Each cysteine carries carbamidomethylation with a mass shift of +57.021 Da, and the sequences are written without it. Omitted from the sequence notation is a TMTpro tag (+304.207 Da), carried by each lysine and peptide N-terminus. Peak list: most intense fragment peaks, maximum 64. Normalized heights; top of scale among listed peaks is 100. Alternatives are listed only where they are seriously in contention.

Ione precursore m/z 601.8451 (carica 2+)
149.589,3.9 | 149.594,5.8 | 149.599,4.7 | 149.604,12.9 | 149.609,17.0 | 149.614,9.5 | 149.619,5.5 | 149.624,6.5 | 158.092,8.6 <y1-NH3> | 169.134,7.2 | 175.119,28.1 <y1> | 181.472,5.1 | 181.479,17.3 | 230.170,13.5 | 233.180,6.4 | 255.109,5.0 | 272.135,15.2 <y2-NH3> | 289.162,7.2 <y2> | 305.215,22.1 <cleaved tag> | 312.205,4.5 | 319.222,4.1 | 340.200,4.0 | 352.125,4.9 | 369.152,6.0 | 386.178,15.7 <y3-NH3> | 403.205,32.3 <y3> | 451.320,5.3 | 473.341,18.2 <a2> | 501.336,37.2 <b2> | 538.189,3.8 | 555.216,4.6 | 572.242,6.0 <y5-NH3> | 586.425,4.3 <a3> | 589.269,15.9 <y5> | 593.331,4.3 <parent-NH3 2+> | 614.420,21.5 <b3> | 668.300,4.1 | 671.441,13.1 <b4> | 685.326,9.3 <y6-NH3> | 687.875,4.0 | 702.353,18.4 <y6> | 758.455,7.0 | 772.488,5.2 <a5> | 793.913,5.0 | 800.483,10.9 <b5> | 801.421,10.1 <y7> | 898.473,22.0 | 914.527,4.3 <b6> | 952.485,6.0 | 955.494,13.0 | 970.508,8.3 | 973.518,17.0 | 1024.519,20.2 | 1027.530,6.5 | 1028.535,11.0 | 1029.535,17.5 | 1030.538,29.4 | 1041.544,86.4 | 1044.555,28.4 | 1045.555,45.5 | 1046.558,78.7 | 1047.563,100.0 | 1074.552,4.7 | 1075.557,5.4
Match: PVLGENNR
Estimated confidence: high
Other contenders: nothing close
PTMs: only the fixed ones
Calculated mass: 1201.6740 Da
Precursor mass error: +1.4 ppm
Bonds covered: 7 of 7
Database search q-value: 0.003
Neutral mass: 1201.676 Da
Order not fixed by the main ion series: none

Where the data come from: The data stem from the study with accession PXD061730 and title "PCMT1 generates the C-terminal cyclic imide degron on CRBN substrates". Species in the dataset: Homo sapiens and Mus musculus. Experimental condition: run type: fraction series; material: hippocampus; tmt channels: wild type and Crbn knockout mice (4 each); fraction: 4. Peptides were produced with trypsin as the protease. Recorded with HCD fragmentation (instrument: Orbitrap Eclipse).